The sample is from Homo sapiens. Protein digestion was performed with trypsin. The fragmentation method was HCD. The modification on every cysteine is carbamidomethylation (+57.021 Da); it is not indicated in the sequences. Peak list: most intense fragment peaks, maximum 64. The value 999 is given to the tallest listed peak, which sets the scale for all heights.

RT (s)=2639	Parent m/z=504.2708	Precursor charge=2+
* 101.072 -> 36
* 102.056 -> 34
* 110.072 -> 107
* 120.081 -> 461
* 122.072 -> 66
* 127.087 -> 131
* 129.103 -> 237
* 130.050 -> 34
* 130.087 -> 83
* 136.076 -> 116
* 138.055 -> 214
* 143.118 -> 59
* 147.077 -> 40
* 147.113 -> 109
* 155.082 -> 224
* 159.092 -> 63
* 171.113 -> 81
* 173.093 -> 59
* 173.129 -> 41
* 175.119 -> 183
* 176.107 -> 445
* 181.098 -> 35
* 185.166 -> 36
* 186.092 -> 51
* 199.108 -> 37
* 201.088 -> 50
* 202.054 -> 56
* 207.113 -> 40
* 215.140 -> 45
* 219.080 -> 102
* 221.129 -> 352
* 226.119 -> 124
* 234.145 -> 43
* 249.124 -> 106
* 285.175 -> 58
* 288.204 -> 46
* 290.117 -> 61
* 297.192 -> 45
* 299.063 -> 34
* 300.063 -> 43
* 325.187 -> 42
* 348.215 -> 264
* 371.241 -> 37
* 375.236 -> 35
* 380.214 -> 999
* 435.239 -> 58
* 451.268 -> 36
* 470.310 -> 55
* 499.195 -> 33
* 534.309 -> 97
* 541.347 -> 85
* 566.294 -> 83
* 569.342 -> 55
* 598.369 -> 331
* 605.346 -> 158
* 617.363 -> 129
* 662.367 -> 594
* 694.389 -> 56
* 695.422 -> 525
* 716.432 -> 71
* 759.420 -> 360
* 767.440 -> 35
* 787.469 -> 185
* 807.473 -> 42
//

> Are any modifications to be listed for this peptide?
Yes, the following: oxidation on M7.

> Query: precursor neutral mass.
(m/z − 1.00728) × 2 = 1006.527 Da.

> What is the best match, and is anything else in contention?
FTPGAVM(ox)LR - very high

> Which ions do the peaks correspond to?
120.081 [immonium F], 175.119 [y1], 221.129 [a2], 226.119 [internal-PGA], 249.124 [b2], 288.204 [y2], 325.187 [internal-PGAV], 348.215 [y7-CH4SO++], 371.241 [y3-CH4SO], 380.214 [y7++], 435.239 [y3], 470.310 [y4-CH4SO], 534.309 [y4], 541.347 [y5-CH4SO], 598.369 [y6-CH4SO], 605.346 [y5], 662.367 [y6], 695.422 [y7-CH4SO], 759.420 [y7]

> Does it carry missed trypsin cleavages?
No missed sites.

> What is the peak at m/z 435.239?
That's y3 at m/z 435.239, in other words the last 3 residues (MLR), charge 1+.

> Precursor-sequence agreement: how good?
The m/z calculates to 504.2708, so the error is +0.1 ppm.

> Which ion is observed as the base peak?
The peak at m/z 380.214 belongs to y7++, i.e. the last 7 residues (PGAVMLR), charge 2+.